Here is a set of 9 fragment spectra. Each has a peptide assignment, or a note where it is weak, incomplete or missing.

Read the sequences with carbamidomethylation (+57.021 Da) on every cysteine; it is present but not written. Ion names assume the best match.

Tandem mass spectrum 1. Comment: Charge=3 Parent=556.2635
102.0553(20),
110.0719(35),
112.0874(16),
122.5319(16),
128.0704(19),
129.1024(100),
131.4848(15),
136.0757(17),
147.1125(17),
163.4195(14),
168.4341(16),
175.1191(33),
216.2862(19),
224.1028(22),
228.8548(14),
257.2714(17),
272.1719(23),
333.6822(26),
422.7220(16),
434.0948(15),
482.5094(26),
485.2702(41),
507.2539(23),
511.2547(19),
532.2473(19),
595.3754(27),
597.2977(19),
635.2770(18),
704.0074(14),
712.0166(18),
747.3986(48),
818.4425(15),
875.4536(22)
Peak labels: none made
Rank 1: unidentified

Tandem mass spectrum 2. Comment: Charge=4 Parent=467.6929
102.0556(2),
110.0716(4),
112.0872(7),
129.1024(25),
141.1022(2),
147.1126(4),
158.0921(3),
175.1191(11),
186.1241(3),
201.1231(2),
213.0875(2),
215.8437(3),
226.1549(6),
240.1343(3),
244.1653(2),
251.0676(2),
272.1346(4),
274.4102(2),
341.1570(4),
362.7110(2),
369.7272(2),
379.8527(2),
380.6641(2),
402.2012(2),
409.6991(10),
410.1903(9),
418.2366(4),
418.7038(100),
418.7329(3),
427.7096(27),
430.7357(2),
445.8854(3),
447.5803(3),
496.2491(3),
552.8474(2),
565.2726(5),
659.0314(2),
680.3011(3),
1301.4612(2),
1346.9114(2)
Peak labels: none made
Rank 1: unknown

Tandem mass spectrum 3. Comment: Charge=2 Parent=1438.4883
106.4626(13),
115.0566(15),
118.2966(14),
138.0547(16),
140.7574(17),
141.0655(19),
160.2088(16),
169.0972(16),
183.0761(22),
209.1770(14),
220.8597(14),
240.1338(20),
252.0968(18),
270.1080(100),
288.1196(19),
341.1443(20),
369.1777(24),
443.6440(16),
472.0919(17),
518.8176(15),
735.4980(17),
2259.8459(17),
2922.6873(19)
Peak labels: none made
Rank 1: unknown

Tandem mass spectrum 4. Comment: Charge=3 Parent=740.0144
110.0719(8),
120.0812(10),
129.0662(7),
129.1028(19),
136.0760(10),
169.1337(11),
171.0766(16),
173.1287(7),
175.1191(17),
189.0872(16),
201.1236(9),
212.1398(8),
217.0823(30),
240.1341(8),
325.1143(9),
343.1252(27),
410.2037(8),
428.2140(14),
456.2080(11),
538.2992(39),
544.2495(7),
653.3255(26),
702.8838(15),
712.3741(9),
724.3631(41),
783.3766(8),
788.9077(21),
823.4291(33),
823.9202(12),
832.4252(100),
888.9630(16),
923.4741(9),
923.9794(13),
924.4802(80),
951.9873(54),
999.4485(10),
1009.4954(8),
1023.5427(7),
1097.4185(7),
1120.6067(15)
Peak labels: none made
Rank 1: unidentified

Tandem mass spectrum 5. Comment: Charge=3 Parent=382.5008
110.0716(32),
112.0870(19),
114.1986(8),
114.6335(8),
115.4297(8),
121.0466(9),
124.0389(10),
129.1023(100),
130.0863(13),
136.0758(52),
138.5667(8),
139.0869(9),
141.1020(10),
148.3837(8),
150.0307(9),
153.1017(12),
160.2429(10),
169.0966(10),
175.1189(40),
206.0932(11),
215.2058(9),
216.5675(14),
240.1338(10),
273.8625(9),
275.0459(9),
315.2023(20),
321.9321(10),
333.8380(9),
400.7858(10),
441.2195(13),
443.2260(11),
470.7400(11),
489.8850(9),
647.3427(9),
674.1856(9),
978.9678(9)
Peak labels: none made
Rank 1: none found

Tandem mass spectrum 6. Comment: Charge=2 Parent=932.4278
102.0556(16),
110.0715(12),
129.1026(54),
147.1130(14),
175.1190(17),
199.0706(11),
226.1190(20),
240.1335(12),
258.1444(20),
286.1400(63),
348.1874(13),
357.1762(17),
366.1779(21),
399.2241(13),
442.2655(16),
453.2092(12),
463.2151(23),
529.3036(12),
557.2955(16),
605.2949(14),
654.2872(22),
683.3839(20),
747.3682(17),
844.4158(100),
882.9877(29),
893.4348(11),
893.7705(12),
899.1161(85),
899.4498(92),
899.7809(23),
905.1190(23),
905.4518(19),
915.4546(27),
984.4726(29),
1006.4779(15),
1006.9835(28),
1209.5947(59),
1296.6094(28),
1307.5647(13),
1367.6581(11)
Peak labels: none made
Rank 1: none found

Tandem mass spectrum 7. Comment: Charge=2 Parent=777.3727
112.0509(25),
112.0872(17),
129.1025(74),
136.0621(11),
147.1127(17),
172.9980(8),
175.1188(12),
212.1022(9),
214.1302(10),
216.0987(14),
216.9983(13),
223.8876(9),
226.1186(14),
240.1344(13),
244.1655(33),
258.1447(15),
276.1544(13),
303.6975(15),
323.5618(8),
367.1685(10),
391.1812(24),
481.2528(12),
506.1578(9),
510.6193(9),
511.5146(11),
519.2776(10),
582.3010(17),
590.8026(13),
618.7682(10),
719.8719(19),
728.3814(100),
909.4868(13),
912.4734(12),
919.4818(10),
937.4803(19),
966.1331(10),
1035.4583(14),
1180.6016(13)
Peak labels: none made
Rank 1: not identified

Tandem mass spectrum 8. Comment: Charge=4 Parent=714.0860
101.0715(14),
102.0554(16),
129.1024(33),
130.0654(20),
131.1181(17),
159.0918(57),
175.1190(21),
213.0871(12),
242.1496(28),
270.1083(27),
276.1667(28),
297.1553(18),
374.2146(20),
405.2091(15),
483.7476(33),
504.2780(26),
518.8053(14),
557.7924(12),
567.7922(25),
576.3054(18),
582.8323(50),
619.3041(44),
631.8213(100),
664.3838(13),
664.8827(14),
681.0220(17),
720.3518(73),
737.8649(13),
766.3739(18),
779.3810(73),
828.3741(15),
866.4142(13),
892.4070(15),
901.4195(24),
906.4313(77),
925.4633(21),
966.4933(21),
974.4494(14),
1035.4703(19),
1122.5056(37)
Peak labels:
ion	m/z
Imm-Q	101.0715
Imm-E	102.0554
Imm-W	159.0918
y1	175.1190
internal PD	213.0871
internal PDG	270.1083
y2	276.1667
internal PAQ	297.1553
y3	405.2091
b8^2	483.7476
y4	504.2780
b10-98^2	518.8053
b10^2	567.7922
b11-98^2	582.8323
y5	619.3041
b11^2	631.8213
y6	720.3518
b13^2	737.8649
b14^2	766.3739
b16^2	866.4142
b17-17^2	901.4195
y7	906.4313
b18-98^2	925.4633
b8	966.4933
b18^2	974.4494
y8	1035.4703
y9	1122.5056
Rank 1: KRRSS[+79.9663]TVAPAQPDGAESEWTDVETR
ID confidence: very weak
Could also be: KRRS[+79.9663]STVAPAQPDGAESEWTDVETR (very weak); KRRSST[+79.9663]VAPAQPDGAESEWTDVETR (very weak)

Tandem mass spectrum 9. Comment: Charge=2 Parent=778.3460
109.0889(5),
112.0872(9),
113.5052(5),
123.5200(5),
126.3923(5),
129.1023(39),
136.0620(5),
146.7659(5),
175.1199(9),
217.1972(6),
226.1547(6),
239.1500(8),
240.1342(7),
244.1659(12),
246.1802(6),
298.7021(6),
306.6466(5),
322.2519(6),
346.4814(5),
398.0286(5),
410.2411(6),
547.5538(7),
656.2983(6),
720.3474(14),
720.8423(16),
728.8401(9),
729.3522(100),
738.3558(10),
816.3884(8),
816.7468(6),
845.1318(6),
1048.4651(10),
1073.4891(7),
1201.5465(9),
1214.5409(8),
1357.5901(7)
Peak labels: none made
Rank 1: not identified

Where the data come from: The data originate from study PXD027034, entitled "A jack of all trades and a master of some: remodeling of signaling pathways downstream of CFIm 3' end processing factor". The sample was sourced from Homo sapiens. Instrument = Q Exactive HF.